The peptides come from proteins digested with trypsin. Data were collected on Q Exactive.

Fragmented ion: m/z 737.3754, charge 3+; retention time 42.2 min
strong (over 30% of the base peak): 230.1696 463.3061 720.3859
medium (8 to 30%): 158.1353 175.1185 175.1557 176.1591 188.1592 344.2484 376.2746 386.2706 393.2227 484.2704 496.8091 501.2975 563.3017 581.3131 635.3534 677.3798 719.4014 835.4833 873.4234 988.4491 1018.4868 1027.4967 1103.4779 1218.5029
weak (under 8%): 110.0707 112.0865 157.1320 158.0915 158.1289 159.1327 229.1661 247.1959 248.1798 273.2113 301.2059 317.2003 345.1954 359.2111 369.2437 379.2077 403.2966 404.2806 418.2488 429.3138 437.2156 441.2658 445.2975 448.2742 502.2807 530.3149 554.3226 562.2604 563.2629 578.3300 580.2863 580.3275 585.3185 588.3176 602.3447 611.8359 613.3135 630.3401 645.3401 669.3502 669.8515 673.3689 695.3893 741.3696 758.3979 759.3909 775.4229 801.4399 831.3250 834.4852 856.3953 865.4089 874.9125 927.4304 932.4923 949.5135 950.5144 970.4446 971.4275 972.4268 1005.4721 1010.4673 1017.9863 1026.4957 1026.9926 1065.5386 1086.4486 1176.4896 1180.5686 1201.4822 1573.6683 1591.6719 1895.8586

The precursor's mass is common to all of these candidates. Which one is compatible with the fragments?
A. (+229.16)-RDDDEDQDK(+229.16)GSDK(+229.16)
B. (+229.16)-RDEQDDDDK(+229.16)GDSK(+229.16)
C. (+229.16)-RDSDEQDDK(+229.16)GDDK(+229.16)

Option B. The matched b and y ions number 9 for A, 17 for B and 3 for C.

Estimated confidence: near certain, 99%
Peak labels: 376.2746 [y1+], 463.3061 [y2+], 578.3300 [y3+], 635.3534 [y4+], 496.8091 [y5++], 554.3226 [y6++], 611.8359 [y7++], 669.3502 [y8++], 386.2706 [b1+], 501.2975 [b2+], 630.3401 [b3+], 758.3979 [b4+], 873.4234 [b5+], 437.2156 [b5++], 988.4491 [b6+], 1103.4779 [b7+], 1218.5029 [b8+], 445.2975 [y2-H2O+], 484.2704 [b2-NH3+], 613.3135 [b3-NH3+], 741.3696 [b4-NH3+], 856.3953 [b5-NH3+], 970.4446 [b6-H2O+], 971.4275 [b6-NH3+], 1086.4486 [b7-NH3+], 1201.4822 [b8-NH3+], 865.4089 [b11-H2O++], 602.3447 [a3+], 530.3149 [internal DK(+229.16)G], 588.3176 [internal DDK(+229.16)], 645.3401 [internal DDK(+229.16)G], 112.0865 [imm R-NH3], 230.1696 [tag ion], 669.8515 [y8++ isotope], 972.4268 [b6-NH3+ isotope]